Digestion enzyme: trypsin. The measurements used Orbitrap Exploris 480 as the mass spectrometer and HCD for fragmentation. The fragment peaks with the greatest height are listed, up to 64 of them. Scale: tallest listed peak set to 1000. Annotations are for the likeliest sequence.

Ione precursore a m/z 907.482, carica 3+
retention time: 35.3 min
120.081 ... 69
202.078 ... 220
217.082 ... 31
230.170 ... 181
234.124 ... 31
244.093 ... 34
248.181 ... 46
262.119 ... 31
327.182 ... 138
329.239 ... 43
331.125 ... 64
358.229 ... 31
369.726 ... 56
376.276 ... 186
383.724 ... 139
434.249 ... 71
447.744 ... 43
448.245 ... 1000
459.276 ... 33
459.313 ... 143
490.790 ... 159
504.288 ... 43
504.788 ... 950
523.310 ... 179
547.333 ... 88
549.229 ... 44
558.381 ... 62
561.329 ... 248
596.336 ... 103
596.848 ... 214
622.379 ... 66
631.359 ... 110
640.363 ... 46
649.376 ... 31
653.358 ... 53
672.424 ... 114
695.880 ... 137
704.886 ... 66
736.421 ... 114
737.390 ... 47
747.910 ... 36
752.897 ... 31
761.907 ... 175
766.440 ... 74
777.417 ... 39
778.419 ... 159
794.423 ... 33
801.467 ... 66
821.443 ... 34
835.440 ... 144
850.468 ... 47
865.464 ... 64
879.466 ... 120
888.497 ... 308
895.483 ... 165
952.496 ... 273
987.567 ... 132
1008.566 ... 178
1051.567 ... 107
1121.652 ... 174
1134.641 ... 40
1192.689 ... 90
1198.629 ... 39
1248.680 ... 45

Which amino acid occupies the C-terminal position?
K (lysine).

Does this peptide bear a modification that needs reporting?
Yes, this peptide carries a TMT 6/10/11-plex tag on the N-terminus, oxidation on M19 and a TMT 6/10/11-plex tag on K20.

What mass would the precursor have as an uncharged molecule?
2719.424 Da, where the mass equals 3 times (m/z − 1.00728).

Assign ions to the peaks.
376.28 y1
523.31 y2
622.38 y3
736.42 y4
865.46 y5
952.50 y6
1051.57 y7
1198.63 y8
358.23 b1
459.28 b2
596.34 b3
653.36 b4
327.18 b4^2
766.44 b5
383.72 b5^2
895.48 b6
448.25 b6^2
1008.57 b7
504.79 b7^2
1121.65 b8
561.33 b8^2
1192.69 b9
596.85 b9^2
640.36 b10^2
704.89 b11^2
761.91 b12^2
835.44 b13^2
459.31 y2-CH4SO
558.38 y3-CH4SO
672.42 y4-CH4SO
801.47 y5-CH4SO
888.50 y6-CH4SO
987.57 y7-CH4SO
1134.64 y8-CH4SO
1248.68 y9-CH4SO
631.36 b10-H2O^2
695.88 b11-H2O^2
752.90 b12-H2O^2
217.08 int SE
234.12 int NF-CO
244.09 int EN
262.12 int NF
331.13 int SEN
120.08 imm F
230.17 tag ion

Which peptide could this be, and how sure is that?
(+229.16)-QTHGLELIASENFVSENVM(+15.99)K(+229.16)
Confidence: 99%

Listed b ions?
b1, b2, b3, b4, b5, b6, b7, b8, b9, b10, b11, b12 and b13.

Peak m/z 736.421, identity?
The peak at m/z 736.421 belongs to y4, i.e. the last 4 residues (NVMK), charge 1+.